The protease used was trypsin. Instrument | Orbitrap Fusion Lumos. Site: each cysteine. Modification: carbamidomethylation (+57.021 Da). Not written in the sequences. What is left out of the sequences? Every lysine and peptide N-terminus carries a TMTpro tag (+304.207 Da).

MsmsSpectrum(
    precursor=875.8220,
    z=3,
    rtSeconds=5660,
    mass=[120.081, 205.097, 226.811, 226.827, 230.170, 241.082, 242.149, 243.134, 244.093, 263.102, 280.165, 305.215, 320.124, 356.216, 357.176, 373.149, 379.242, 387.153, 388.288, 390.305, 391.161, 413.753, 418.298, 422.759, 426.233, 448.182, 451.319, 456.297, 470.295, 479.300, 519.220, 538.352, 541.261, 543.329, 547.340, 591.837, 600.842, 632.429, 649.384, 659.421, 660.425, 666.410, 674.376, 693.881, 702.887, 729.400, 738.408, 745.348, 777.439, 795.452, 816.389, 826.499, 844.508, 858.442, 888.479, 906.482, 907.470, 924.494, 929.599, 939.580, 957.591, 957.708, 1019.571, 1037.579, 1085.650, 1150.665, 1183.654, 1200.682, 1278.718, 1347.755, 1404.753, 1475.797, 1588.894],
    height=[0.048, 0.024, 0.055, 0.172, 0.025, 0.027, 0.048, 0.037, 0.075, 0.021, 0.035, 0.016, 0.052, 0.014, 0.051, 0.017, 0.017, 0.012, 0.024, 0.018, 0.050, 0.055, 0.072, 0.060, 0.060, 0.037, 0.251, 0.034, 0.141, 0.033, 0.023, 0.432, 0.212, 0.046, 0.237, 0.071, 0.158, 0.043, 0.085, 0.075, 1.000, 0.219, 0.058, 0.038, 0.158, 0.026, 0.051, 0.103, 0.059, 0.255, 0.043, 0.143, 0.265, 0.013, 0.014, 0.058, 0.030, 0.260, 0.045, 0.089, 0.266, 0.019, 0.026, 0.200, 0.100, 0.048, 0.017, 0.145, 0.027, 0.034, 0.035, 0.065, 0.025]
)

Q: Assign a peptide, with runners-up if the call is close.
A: LELPSLQDFGALLEEQSK
Estimated confidence: 99%
Not ruled out: n/a

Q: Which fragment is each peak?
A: 120.08 -> imm F; 205.10 -> FG internal; 242.15 -> LQ internal; 243.13 -> EL internal; 244.09 -> QD internal; 263.10 -> DF internal; 305.22 -> cleaved tag; 320.12 -> DFG internal; 356.22 -> LLE internal; 357.18 -> LQD internal; 387.15 -> EEQ internal; 390.31 -> a1; 391.16 -> QDF internal; 418.30 -> b1; 426.23 -> PSLQ internal; 448.18 -> QDFG internal; 451.32 -> y1; 538.35 -> y2; 541.26 -> PSLQD internal; 547.34 -> b2; 632.43 -> a3; 649.38 -> y3-NH3; 660.43 -> b3; 666.41 -> y3; 777.44 -> y4-H2O; 795.45 -> y4; 826.50 -> b5-H2O; 844.51 -> b5; 906.48 -> y5-H2O; 907.47 -> y5-NH3; 924.49 -> y5; 929.60 -> a6; 939.58 -> b6-H2O; 957.59 -> b6; 1019.57 -> y6-H2O; 1037.58 -> y6; 1085.65 -> b7; 1150.67 -> y7; 1183.65 -> b8-NH3; 1200.68 -> b8; 1278.72 -> y9; 1347.76 -> b9; 1475.80 -> b11; 1588.89 -> b12

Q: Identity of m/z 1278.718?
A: The signal at m/z 1278.718 is annotated y9: the last 9 residues (GALLEEQSK), charge 1+.

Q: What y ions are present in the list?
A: y1, y2, y3, y4, y5, y6, y7 and y9.

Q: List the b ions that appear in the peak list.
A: b1, b2, b3, b5, b6, b7, b8, b9, b11 and b12.